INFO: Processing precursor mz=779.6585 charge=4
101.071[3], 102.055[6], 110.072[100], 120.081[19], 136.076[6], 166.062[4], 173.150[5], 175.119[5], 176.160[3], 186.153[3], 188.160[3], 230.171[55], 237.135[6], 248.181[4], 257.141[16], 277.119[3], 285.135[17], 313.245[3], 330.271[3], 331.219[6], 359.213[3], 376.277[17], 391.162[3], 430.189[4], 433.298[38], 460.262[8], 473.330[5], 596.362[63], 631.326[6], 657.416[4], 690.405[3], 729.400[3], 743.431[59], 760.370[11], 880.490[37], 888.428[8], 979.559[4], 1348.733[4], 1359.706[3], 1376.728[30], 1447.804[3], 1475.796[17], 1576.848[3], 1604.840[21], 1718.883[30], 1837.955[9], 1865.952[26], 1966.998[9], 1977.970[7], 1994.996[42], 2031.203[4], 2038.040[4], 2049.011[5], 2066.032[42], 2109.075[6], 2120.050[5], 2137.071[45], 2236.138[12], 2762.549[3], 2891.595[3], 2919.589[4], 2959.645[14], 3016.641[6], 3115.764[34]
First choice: [TMT6plex]-TEGNEQMK[TMT6plex]VENFEAAVHFYGK[TMT6plex] - near certain
Modified residues: a TMT 6/10/11-plex tag on the N-terminus, a TMT 6/10/11-plex tag on K8 and a TMT 6/10/11-plex tag on K21
Molecular formula: C131[13C]12H218N31[15N]3O41S
Error: -0.1 ppm
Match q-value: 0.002
Organism: Homo sapiens
Neutral mass: 3114.605 Da
Peak labels:
376.277: y1
433.298: y2
596.362: y3
743.431: y4
880.490: y5
979.559: y6
331.219: b1
460.262: b2
631.326: b4
760.370: b5
888.428: b6
1376.728: b8
1475.796: b9
1604.840: b10
1718.883: b11
1865.952: b12
1994.996: b13
2066.032: b14
2137.071: b15
2236.138: b16
1359.706: b8-NH3
729.400: b9-H2O 2+
1977.970: b13-NH3
2049.011: b14-NH3
2120.050: b15-NH3
1348.733: a8
1447.804: a9
1576.848: a10
1837.955: a12
1966.998: a13
2038.040: a14
2109.075: a15
237.135: int VH
257.141: int HF-CO
277.119: int FE
285.135: int HF
391.162: int ENF
101.071: immonium Q
102.055: immonium E
110.072: immonium H
120.081: immonium F
136.076: immonium Y
230.171: cleaved tag

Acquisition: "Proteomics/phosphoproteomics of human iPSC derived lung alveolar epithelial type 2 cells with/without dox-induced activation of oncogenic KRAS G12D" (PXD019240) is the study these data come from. The sample analysed here came from Homo sapiens. Experimental condition: strain: iPSC line with NKX2-1 GFP and SFTPC tdTomato reporters; material: iPSC-derived alveolar epithelial type 2 cells; genotype: doxycycline-inducible KRAS G12D in AAVS1; extract: whole proteome; tmt mix: doxycycline vs vehicle. Protease: trypsin. The instrument used was Q Exactive HF-X. Processing: isotope clusters collapsed and converted to charge 1; other peaks left as measured.